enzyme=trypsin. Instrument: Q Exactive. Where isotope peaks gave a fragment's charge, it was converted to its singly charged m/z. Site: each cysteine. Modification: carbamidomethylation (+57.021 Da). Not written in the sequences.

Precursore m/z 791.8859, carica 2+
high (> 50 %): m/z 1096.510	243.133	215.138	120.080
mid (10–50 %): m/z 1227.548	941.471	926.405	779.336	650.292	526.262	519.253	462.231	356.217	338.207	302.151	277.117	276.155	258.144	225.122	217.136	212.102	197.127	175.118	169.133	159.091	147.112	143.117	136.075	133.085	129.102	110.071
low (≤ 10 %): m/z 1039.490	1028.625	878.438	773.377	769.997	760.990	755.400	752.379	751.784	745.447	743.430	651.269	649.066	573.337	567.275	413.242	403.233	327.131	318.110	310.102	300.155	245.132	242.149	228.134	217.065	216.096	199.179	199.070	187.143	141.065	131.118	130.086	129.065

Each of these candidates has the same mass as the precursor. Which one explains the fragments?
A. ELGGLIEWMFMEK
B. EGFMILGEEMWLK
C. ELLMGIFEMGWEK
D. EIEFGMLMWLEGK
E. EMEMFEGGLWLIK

C, that is, ELLMGIFEMGWEK. In terms of matched b and y ions, the counts are 4 for A, 1 for B, 12 for C, 3 for D and 1 for E.

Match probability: 0.99
Ions assigned:
- F immonium, 120.080
- y1-H2O, 129.102
- y1-NH3, 130.086
- y1, 147.112
- W immonium, 159.091
- a2, 215.138
- internal LM-CO, 217.136
- b2-H2O, 225.122
- b2, 243.133
- internal LM, 245.132
- y2-H2O, 258.144
- y2, 276.155
- internal FE, 277.117
- internal LMG, 302.151
- internal EMG, 318.110
- b3-H2O, 338.207
- b3, 356.217
- y3, 462.231
- y4, 519.253
- b5-H2O, 526.262
- y5, 650.292
- y6, 779.336
- y7, 926.405
- y8, 1039.490
- y9, 1096.510
- y10, 1227.548